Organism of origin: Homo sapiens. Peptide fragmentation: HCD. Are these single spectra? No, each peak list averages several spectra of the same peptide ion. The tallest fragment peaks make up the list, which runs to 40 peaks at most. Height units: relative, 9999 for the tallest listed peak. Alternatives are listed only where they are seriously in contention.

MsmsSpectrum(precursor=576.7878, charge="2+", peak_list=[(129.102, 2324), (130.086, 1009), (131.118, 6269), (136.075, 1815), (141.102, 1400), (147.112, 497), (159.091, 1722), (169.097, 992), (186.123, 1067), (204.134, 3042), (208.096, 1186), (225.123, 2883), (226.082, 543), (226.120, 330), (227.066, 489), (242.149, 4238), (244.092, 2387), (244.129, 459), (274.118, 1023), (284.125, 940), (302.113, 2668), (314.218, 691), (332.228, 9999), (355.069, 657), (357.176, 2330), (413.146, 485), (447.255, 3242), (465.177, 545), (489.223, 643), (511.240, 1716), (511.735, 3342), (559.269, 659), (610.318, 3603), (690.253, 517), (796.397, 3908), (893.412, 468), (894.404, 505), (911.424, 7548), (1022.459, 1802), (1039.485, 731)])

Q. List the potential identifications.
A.
* IQDWYDKKG (prob. 99%)

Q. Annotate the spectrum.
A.
| m/z | ion |
|---|---|
| 204.13 | y2 |
| 332.23 | y3 |
| 447.26 | y4 |
| 610.32 | y5 |
| 796.40 | y6 |
| 911.42 | y7 |
| 1039.49 | y8 |
| 242.15 | b2 |
| 357.18 | b3 |
| 186.12 | y2-H2O |
| 314.22 | y3-H2O |
| 893.41 | y7-H2O |
| 894.40 | y7-NH3 |
| 1022.46 | y8-NH3 |
| 511.24 | y8-H2O++ |
| 511.74 | y8-NH3++ |
| 225.12 | b2-NH3 |
| 244.09 | internal QD |
| 244.13 | internal DK |
| 274.12 | internal DW-CO |
| 302.11 | internal DW |
| 465.18 | internal DWY |
| 136.08 | imm(Y) |
| 159.09 | imm(W) |

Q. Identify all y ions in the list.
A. y2, y3, y4, y5, y6, y7 and y8.

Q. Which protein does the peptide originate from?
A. Keratin, type I cytoskeletal 9 (KRT9, P35527), residues 185 to 193.